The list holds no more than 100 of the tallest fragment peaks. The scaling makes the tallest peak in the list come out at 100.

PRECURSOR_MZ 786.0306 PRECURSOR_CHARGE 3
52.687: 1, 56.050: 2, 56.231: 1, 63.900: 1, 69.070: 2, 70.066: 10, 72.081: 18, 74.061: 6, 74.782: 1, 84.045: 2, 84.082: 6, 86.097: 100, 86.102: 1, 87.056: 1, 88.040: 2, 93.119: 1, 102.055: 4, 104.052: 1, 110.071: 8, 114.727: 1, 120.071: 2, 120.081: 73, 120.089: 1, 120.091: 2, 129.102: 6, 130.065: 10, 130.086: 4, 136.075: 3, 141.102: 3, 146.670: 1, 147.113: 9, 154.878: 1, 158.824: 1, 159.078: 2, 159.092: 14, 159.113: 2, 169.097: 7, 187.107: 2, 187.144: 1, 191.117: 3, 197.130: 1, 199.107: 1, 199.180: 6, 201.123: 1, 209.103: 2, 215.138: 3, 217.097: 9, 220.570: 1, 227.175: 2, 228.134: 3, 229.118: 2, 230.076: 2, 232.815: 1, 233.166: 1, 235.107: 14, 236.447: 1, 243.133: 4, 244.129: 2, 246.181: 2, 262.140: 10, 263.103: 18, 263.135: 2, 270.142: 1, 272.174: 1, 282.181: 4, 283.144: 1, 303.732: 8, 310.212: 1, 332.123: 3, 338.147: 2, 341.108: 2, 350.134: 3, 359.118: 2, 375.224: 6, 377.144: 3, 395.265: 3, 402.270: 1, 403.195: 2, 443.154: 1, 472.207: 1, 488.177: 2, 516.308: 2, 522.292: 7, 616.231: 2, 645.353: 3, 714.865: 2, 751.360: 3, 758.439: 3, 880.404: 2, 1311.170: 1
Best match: FDSVEAHYDWLIENDFLDK
How sure: 0.90
Also possible: none close
PTMs: none
Error: +0.2 ppm
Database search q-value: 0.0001
Observed mass: 2355.070 Da
Stretches of unproven order: F1-D2, V4-I12, N14-D15
Peak identities:
mz,ion
147.11,y1
74.06,y1^2
262.14,y2
375.22,y3
522.29,y4
751.36,y6
880.40,y7
263.10,b2
350.13,b3
129.10,y1-H2O
130.09,y1-NH3
244.13,y2-H2O
332.12,b3-H2O
235.11,a2
159.11,internal-SV-CO
169.10,internal-SV-H2O
187.11,internal-SV
199.18,internal-LI-CO
201.12,internal-VE-CO
209.10,internal-AH
215.14,internal-IE-CO
227.18,internal-LI
229.12,internal-VE
230.08,internal-ND
243.13,internal-IE
338.15,internal-EAH
341.11,internal-END-H2O
359.12,internal-END
377.14,internal-NDF
472.21,internal-IEND
72.08,imm. V
84.05,imm. E-H2O
84.08,imm. K-NH3
86.10,imm. L/I
87.06,imm. N
88.04,imm. D
102.06,imm. E
110.07,imm. H
120.08,imm. F
136.08,imm. Y
159.09,imm. W

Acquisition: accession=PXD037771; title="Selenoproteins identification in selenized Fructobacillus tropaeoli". Origin (species): Fructobacillus tropaeoli. The sample: strain: CRL 2034; material: cell-free extract; medium: MRSf; time: 24 h growth; extract: size-exclusion chromatography selenium peak fraction, trypsin digest. Protease for the digest: trypsin. The peptide ions were fragmented by HCD; the mass spectrometer was Q Exactive HF.